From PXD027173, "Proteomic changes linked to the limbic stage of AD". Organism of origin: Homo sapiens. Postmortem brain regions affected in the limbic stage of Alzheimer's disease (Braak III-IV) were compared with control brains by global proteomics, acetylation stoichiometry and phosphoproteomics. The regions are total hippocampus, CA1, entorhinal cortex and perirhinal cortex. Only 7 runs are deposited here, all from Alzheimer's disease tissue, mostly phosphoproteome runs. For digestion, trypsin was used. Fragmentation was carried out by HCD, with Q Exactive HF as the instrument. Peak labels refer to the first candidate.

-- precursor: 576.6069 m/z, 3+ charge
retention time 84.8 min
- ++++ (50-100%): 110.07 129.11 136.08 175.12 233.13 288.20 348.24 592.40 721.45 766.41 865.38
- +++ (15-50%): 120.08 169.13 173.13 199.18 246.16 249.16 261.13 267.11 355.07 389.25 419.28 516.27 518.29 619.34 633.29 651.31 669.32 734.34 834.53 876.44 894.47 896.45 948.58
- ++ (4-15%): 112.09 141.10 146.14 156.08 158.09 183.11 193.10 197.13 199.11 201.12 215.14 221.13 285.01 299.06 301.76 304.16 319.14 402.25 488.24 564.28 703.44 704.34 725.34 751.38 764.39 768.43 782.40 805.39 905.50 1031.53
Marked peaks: 175.12 = y1, 389.25 = y3, 518.29 = y4, 619.34 = y5, 766.41 = y6, 894.47 = y7, 1031.53 = y8, 516.27 = y8 2+, 734.34 = y12 2+, 261.13 = b2, 158.09 = y1-NH3, 725.34 = y12-H2O 2+, 197.13 = b2-CH4SO, 233.13 = a2, 110.07 = Imm-H, 112.09 = Imm-R-NH3, 120.08 = Imm-F, 136.08 = Imm-Y
Likeliest peptide: M[Oxidation]LGYTDHQFTELTR (0.99)
Molecular formula: C75H114N20O25S
Precursor error: +0.2 ppm
Matched intensity: 38%
Bond coverage: 8 of 13
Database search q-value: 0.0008
Source protein: Citrate synthase, mitochondrial (CS, O75390)
Species: Homo sapiens
Precursor neutral mass: 1726.799 Da
Specificity: one end was not made by the enzyme